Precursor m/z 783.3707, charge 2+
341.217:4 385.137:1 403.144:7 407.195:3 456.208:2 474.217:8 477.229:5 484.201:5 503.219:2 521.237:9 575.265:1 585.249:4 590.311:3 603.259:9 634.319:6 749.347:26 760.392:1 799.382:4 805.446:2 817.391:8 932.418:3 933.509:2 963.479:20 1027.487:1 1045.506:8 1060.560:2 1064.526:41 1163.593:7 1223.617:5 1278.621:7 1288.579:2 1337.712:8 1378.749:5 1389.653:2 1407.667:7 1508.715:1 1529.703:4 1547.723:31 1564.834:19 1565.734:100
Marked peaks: 407.20 y3 +EMK, 521.24 y4 +N, 634.32 y5 +I, 749.35 y6 +D, 963.48 y7 +K[hydroxyisobutyryl], 1064.53 y8 +T, 1163.59 y9 +V, 1278.62 y10 +D, 1407.67 y11 +E, 1508.72 y12 +T, 403.14 b4, 603.26 b6 +VT, 817.39 b7 +K[hydroxyisobutyryl], 932.42 b8 +D, 1045.51 b9 +I, 1288.58 b11 +NE, 1389.65 y11-18, 385.14 b4-18, 484.20 b5-18, 585.25 b6-18, 799.38 b7-18, 1027.49 b9-18, 575.27 a6, 1565.73 precursor
Plausible peptides: {"GTEDVTK[hydroxyisobutyryl]DINEMK": "fairly high, 90%"}
Modifications: hydroxyisobutyrylation on K7
Elemental formula: C64H108N16O27S
Share of listed intensity explained: 73%
Bond coverage: 11 of 12
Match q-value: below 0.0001
Protein: Solute carrier family 2, facilitated glucose transporter member 2 (Slc2a2, P14246)
Residues: 264-276

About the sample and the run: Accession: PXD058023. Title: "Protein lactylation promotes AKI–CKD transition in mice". organism=Mus musculus. Recorded for this sample: material: kidney. The peptides result from digestion with trypsin. Acquisition instrument: timsTOF Pro. Multiply charged fragments may be listed at their singly charged m/z, since the data were charge-deconvoluted.